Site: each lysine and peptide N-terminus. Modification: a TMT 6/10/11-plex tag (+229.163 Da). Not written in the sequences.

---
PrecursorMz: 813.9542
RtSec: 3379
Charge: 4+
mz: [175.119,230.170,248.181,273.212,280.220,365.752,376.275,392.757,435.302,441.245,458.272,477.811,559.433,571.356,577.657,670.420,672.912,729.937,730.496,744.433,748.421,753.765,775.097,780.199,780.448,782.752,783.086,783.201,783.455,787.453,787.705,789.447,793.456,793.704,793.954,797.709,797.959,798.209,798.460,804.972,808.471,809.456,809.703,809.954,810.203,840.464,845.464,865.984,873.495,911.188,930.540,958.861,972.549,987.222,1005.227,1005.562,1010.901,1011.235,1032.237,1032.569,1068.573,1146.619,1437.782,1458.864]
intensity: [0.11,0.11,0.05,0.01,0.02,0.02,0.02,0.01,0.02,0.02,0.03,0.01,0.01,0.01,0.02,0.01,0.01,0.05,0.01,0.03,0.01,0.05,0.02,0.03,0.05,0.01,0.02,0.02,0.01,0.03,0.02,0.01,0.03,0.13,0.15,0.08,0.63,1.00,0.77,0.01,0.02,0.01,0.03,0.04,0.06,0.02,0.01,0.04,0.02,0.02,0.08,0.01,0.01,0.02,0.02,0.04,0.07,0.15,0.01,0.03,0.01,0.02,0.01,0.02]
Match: KM[Oxidation]NLGVGAYRDDNGKPYVLPSVR, 90%
PTMs: oxidation on M2 | Chemical formula: C136[13C]12H241N36[15N]3O40S | Explained intensity: 70% | Cleavages seen: 10 of 22 | Protein: Aspartate aminotransferase, mitochondrial (GOT2, P08907) | Position in protein: 30-52 | Taxon: Equus caballus | Order not fixed by the main ion series: K1-L4, G5-V6, G7-D11, G14-K15, P16-Y17, P20-V22
Peak assignments:
ion	m/z
precursor-CH4SO++++ M+1	798.209
precursor-CH4SO++++ M+2	798.460
precursor-CH4SO++++	797.959
y(1)	175.119
cleaved tag	230.170
y(8)	930.540
precursor-NH3++++ M+2	810.203
y(11)++	729.937
precursor-NH3++++ M+1	809.954
y(12)++	787.453
precursor-NH3++++	809.703
y(4)	458.272
y(11)	1458.864
y(4)-NH3	441.245
y(19)++	1146.619
b(11)++	840.464
b(15)+++	775.097
y(5)	571.356
precursor-H2O++++	809.456
a(1)	559.433
y(6)	670.420
y(17)++	1068.573
y(10)++	672.912

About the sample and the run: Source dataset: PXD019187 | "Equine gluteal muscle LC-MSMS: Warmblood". The sample under study is from Equus caballus. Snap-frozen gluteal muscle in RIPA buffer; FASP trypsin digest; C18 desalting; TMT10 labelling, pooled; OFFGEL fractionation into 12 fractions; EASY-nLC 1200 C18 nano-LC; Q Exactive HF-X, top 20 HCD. Sample details: strain: Warmblood; material: gluteus medius muscle; mixed groups: myofibrillar myopathy and control horses in one TMT10 set; extract: RIPA buffer protein extract, tryptic peptides. The peptides come from proteins digested with trypsin.